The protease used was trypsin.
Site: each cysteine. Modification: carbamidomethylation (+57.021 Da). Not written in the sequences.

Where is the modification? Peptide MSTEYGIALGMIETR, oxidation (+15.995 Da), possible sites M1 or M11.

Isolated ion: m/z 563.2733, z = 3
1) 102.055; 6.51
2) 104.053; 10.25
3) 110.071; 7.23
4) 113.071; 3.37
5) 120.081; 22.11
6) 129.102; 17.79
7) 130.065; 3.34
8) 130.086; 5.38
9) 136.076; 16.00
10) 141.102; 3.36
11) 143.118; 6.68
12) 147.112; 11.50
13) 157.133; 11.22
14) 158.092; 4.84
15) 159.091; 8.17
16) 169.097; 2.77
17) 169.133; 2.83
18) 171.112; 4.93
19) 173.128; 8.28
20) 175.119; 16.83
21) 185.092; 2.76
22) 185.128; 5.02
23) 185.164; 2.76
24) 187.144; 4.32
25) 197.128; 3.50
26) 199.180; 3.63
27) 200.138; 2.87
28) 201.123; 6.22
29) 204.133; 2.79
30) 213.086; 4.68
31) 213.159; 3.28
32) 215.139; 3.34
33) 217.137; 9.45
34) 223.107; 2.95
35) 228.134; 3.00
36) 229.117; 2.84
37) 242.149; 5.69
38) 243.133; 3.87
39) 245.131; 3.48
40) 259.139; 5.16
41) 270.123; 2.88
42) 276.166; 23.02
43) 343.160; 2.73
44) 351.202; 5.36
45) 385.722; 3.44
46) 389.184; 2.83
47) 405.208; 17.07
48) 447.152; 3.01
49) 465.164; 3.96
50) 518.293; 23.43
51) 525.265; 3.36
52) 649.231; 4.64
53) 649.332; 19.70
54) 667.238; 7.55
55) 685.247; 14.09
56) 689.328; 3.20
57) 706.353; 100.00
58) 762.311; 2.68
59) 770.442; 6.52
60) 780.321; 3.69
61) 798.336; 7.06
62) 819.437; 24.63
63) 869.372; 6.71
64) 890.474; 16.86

y5 at 649.332, y6 at 706.353 and y7 at 819.437 can be matched with the modification on M1, but not with it on M11. Site = M1; peptide = M(ox)STEYGIALGMIETR.

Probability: 99%
Interpreted peaks: {"imm E": 102.06, "imm M": 104.05, "imm Y": 136.08, "int. GI-CO": 143.12, "int. IA-CO": 157.13, "y1-NH3": 158.09, "int. GI": 171.11, "y1": 175.12, "int. IA": 185.13, "int. IE-CO": 215.14, "int. MI-CO": 217.14, "int. GIA": 242.15, "int. IE": 243.13, "int. MI": 245.13, "y2-NH3": 259.14, "y2": 276.17, "y3": 405.21, "b4-H2O": 447.15, "b4": 465.16, "y4": 518.29, "y5": 649.33, "b6-H2O": 667.24, "b6": 685.25, "y6-NH3": 689.33, "y6": 706.35, "b7-H2O": 780.32, "b7": 798.34, "y7": 819.44, "b8": 869.37, "y8": 890.47}